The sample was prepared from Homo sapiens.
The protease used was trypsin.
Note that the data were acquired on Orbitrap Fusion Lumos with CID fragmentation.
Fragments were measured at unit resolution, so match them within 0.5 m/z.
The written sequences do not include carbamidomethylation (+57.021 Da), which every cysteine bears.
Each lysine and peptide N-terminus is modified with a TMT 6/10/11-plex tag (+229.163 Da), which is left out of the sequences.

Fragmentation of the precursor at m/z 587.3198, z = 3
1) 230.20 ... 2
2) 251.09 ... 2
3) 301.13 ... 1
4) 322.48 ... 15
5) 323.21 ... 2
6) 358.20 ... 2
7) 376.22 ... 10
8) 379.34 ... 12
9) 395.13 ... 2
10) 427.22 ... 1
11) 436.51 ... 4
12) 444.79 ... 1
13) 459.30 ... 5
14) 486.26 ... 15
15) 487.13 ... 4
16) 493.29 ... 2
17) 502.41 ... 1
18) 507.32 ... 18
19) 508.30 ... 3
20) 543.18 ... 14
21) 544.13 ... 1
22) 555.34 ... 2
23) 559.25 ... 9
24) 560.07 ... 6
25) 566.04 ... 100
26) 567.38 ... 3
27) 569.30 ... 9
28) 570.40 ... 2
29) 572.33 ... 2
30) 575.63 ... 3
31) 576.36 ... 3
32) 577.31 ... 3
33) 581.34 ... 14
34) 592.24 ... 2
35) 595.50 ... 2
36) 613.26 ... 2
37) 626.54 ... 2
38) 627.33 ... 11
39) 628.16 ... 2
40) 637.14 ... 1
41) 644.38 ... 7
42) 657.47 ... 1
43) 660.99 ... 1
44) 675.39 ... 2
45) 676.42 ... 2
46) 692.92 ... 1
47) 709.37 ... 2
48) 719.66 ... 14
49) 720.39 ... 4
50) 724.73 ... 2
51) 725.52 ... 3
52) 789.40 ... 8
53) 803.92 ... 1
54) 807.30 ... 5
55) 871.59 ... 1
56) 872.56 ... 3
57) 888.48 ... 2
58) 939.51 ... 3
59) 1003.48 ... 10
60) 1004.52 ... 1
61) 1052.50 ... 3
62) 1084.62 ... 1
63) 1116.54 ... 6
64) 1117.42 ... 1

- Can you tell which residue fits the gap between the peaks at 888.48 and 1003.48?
  A difference of 115.00 is observed; it matches aspartate (D), residue mass 115.03.

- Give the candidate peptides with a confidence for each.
  ISM(ox)PDVDLHMK
Assignment confidence: 99%

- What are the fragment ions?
  507.32 → y2
486.26 → y6(2+)
581.34 → precursor-H2O(3+)
379.34 → y4(2+)
627.33 → b9(2+) or y3-NH3
1003.48 → b7
376.22 → y1
559.25 → b8(2+) or b3-H2O
789.40 → b5
644.38 → y3
1116.54 → b8
508.30 → y2 M+1
577.31 → b3
872.56 → y5
888.48 → b6
1117.42 → b8 M+1
1004.52 → b7 M+1

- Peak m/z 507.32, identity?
  m/z 507.32 is due to y2, that is, the last 2 residues (MK), charge 1+.

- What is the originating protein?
  Neuroblast differentiation-associated protein AHNAK (AHNAK, Q09666), residues 946 to 956.

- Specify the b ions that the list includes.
  b3, b5, b6, b7 and b8.